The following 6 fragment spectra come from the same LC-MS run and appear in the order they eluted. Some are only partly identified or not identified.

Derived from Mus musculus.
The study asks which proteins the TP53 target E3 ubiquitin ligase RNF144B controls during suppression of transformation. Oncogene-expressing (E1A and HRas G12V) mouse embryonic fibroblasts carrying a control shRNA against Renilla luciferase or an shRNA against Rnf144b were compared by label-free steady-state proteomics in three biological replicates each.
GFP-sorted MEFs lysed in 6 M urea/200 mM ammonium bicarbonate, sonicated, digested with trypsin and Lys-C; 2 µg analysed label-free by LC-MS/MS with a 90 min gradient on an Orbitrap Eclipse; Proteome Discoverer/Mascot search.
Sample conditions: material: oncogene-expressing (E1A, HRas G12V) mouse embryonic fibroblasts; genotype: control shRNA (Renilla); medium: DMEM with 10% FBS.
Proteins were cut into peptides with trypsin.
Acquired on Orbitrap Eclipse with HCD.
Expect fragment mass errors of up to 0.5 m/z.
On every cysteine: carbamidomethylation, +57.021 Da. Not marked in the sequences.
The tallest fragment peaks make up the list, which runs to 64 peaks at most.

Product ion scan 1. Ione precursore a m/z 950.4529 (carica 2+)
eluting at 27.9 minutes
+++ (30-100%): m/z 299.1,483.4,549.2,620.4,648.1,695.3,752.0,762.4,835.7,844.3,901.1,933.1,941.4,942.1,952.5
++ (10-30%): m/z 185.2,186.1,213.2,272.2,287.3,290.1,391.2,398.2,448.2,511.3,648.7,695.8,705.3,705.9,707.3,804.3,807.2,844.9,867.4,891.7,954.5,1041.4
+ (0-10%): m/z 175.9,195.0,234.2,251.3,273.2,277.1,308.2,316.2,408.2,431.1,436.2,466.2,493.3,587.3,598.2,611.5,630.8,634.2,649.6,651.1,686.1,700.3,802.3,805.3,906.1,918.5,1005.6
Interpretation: VLGQLHGGPSSCSATGTN[Deamidated]R
Match probability: 0.90
Lower-ranked matches: none found
Calculated mass: 1898.8905 Da; Species: Achromobacter lyticus
Identified fragments: 185.2 (a2) | 195.0 (b2-H2O) | 213.2 (b2) | 290.1 (y2) | 391.2 (y3) | 398.2 (b4) | 431.1 (y4-NH3) | 448.2 (y4) | 493.3 (b5-H2O) | 511.3 (b5) | 549.2 (y5) | 598.2 (y12²⁺) | 620.4 (y6 or a6) | 695.3 (y14²⁺) | 705.3 (b7) | 707.3 (y7) | 752.0 (y15²⁺) | 762.4 (b8) | 844.3 (y17²⁺) | 867.4 (y8) | 901.1 (y18²⁺) | 918.5 (a10) | 941.4 (parent-H2O²⁺) | 1041.4 (y10)

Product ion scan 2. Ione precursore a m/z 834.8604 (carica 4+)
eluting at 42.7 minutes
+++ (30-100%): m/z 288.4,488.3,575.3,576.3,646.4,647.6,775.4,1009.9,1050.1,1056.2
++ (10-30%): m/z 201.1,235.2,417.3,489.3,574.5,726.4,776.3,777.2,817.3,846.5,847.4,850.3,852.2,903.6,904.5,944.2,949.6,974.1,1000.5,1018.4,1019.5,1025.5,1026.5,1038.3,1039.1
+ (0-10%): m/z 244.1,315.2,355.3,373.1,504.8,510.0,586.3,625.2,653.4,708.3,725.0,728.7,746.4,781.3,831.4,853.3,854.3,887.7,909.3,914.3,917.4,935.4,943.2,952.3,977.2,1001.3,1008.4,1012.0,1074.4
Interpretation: TAMSTPHVAEPAENEHDEQDEN[Deamidated]GAEASAELR
Match probability: 0.85
Lower-ranked matches: none found
Calculated mass: 3335.4120 Da; Species: Mus musculus
Identified fragments: 288.4 (y2 or y5²⁺) | 373.1 (b4-H2O) | 417.3 (y3) | 488.3 (y4) | 489.3 (y4 13C) | 510.0 (y10²⁺) | 574.5 (y11²⁺) | 575.3 (y5) | 576.3 (y5 13C) | 646.4 (y6) | 647.6 (y6 13C) | 708.3 (b7-H2O) | 726.4 (b7) | 775.4 (y7) | 776.3 (y7 13C) | 846.5 (y8) | 847.4 (y8 13C) | 852.2 (b16²⁺) | 903.6 (y9) | 909.3 (b17²⁺) | 974.1 (b18²⁺) | 1012.0 (y28³⁺) | 1018.4 (y10) | 1025.5 (b10) | 1038.3 (b19²⁺)

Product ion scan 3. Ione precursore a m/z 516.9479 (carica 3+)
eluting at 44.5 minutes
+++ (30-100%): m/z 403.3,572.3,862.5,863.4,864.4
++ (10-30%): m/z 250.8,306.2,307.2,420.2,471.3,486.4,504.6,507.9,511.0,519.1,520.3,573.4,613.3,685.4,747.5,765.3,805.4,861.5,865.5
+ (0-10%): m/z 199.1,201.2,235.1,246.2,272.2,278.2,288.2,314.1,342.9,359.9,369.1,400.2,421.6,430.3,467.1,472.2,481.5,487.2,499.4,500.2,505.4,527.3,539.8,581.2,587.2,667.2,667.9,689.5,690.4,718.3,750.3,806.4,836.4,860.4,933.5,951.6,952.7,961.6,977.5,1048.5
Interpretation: HPAPPPSNYDILVK with an M+1 precursor
Match probability: 0.99
Lower-ranked matches: none found
Calculated mass: 1546.8144 Da; Species: Mus musculus
Identified fragments: 235.1 (b2) | 246.2 (y2) | 250.8 (b5²⁺) | 278.2 (a3) | 288.2 (b3-H2O) | 306.2 (b3) | 342.9 (b7²⁺) | 403.3 (b4) | 481.5 (b9²⁺) | 500.2 (b5) | 511.0 (parent-H2O³⁺) | 750.3 (y6) | 864.4 (y7) | 865.5 (y7 13C) | 951.6 (y8) | 961.6 (b9)

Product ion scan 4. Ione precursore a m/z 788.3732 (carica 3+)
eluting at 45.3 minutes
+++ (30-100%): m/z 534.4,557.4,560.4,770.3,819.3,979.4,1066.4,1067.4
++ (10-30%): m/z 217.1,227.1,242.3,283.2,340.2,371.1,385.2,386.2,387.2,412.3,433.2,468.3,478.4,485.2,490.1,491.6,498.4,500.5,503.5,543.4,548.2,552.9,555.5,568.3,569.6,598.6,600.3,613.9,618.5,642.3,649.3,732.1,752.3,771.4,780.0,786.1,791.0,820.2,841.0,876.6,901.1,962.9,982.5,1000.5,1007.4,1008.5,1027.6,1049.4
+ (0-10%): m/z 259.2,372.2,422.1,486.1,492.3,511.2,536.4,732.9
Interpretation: MVRPN[Deamidated]QDGTLIASCSNDQTVR
Match probability: 0.80
Lower-ranked matches: MVRPNQ[Deamidated]DGTLIASCSNDQTVR (0.15)
Same sequence; the site is what is uncertain.
Species: Mus musculus
Identified fragments for the first candidate: 557.4 (b10²⁺) | 560.4 (y10-H2O²⁺) | 569.6 (y10²⁺) | 600.3 (y5-H2O) | 613.9 (b11²⁺) | 618.5 (y5) | 649.3 (b12²⁺) | 819.3 (y7) | 820.2 (y7 13C) | 979.4 (y8) | 982.5 (b9-H2O) | 1000.5 (b9) | 1049.4 (y9-NH3) | 1066.4 (y9) | 1067.4 (y9 13C)

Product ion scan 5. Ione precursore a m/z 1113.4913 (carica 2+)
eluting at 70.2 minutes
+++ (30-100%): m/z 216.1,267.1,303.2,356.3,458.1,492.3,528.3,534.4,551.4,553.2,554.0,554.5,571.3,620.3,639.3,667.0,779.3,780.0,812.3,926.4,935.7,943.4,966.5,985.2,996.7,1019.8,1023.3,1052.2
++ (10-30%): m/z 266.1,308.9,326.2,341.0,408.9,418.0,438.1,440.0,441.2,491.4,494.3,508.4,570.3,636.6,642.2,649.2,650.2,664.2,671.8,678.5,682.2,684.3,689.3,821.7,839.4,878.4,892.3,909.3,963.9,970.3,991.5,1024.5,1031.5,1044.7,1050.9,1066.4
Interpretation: NTQNLLQMPYGCGEQN[Deamidated]MAR
Match probability: 0.70
Lower-ranked matches: NTQNLLQMPYGCGEQ[Deamidated]NMAR (0.20)
Same sequence; the site is what is uncertain.
Species: Bos taurus
Identified fragments for the first candidate: 216.1 (b2) | 326.2 (b3-H2O) | 441.2 (b4-NH3) | 458.1 (b4) | 492.3 (y4) | 553.2 (b5-H2O) | 571.3 (b5) | 620.3 (y5) | 642.2 (y11²⁺) | 684.3 (b6) | 812.3 (b7) | 926.4 (b8-NH3) | 943.4 (b8) | 966.5 (y8) | 1023.3 (y9) | 1024.5 (y9 13C)

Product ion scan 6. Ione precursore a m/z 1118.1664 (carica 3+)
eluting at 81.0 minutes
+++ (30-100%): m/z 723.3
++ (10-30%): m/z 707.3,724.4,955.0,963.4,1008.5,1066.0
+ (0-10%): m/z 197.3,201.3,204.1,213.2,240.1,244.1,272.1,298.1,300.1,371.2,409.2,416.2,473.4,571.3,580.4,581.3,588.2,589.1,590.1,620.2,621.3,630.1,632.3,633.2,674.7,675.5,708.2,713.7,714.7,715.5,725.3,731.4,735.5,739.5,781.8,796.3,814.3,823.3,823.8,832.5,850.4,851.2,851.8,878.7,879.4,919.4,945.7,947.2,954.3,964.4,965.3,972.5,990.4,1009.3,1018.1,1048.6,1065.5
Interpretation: RDNSDFDLLTVSETANEPPQDEGN[Deamidated]SFNSPR
Match probability: 0.35
Lower-ranked matches: none found
Identified fragments: 244.1 (a2) | 588.2 (b5) | 674.7 (y12²⁺) | 707.3 (y6) | 708.2 (y6 13C) | 723.3 (y13²⁺) | 850.4 (b7) | 879.4 (y8) | 963.4 (b8) | 964.4 (b8 13C) | 990.4 (y9-H2O) | 1008.5 (y9) | 1009.3 (y9 13C)